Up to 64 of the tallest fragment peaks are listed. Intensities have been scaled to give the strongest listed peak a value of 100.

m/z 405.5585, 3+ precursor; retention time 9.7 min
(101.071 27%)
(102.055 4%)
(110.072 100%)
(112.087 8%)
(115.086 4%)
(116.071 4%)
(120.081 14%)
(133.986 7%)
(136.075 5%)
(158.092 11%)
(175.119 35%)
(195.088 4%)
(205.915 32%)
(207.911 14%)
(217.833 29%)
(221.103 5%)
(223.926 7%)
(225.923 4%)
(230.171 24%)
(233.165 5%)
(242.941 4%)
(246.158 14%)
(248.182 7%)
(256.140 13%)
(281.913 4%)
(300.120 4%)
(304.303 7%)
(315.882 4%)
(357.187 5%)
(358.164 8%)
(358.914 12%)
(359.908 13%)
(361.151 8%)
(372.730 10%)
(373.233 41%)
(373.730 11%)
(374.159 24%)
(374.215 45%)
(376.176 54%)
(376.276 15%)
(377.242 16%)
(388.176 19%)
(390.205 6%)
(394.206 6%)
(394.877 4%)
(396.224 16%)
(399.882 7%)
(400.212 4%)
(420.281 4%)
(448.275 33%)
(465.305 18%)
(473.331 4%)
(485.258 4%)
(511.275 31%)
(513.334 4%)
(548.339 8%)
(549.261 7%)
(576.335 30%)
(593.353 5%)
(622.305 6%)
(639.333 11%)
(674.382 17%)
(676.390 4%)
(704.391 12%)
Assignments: y1 +R at 175.119, y2 +A at 246.158, y3 +Q at 374.215, y4 +H at 511.275, y4++ at 256.140, y5 +Q at 639.333, b1 +(tmt)-F at 377.242, b2 +A at 448.275, b3 +Q at 576.335, b4 +Q at 704.391, b6++ +HQ at 485.258, y1-NH3 at 158.092, y3-NH3 at 357.187, y5-NH3 at 622.305, a2 at 420.281, a3 at 548.339, precursor-NH3+++ at 399.882, immonium Q at 101.071, immonium H at 110.072, immonium R-NH3 at 112.087, immonium F at 120.081, cleaved tag at 230.171
Best hit: (tmt)-FAQQHQAR
Reliability: 99%
Alternatives: none close
Modifications: a TMT 6/10/11-plex tag on the N-terminus | Molecular formula: C50[13C]4H84N17[15N]O14 | Theoretical neutral mass: 1213.6519 Da | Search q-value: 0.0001 | From protein: NADH dehydrogenase [ubiquinone] flavoprotein 1, mitochondrial (Ndufv1, A0A8I6ALF5) | Residues: 453-460

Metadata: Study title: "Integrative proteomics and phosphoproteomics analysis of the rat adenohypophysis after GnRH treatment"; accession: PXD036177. Biological source: Rattus norvegicus. The sample: material: adenohypophysis; multiplexed conditions: negative control and GnRH (gonadorelin) treated. Cleavage enzyme: trypsin. Note that the data were acquired on Q Exactive HF with HCD fragmentation.